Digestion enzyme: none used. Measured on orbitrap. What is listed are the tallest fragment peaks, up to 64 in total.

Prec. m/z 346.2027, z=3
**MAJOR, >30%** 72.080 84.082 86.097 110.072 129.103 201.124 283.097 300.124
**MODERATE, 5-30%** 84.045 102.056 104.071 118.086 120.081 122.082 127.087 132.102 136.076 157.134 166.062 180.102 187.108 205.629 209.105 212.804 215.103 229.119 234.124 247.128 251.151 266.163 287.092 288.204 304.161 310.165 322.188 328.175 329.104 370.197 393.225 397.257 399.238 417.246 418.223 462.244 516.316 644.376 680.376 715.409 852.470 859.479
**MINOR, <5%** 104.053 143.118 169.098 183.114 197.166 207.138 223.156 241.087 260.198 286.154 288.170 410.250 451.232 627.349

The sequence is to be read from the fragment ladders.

The precursor m/z of 346.2027 at charge 3+ translates to a neutral mass of 1035.586 Da.

We read the y series from the C-terminus, starting from water plus a proton (19.018):
y1 132.102: +113.084 = L/I
y2 288.204: +156.102 = R
y3 417.246: +129.042 = E
y4 516.316: +99.070 = V
y5 644.376: +128.060 = Q
y6 715.409: +71.033 = A
y7 852.470: +137.061 = H
Step from the last y ion to MH+: 184.12 = a gap that may be A + L/I (this step gives no order)

b ions read from the N-terminal end; the starting point is a proton (1.007):
b 322.188: +321.181 = an unassigned stretch
b 393.225: +71.037 = A

The steps fix (184.12 Da)HAQVERL, where a mass stands for residues that they leave open. Leu and Ile weigh the same, so both are written L.

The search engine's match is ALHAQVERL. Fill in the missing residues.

The gap of 184.12 is AL, calculated 184.121.
Total: 1035.583 Da calculated, 1035.586 Da from the precursor.

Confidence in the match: high, 99%
Explained peaks: 132.10 y1 +L, 288.20 y2 +R, 417.25 y3 +E, 516.32 y4 +V, 644.38 y5 +Q, 715.41 y6 +A, 852.47 y7 +H, 322.19 b3 +ALH, 393.23 b4 +A, 399.24 y3-H2O, 627.35 y5-NH3, 418.22 y7-NH3++, 157.13 a2, 72.08 Imm-V, 84.05 Imm-E-H2O, 86.10 Imm-L/I, 102.06 Imm-E, 110.07 Imm-H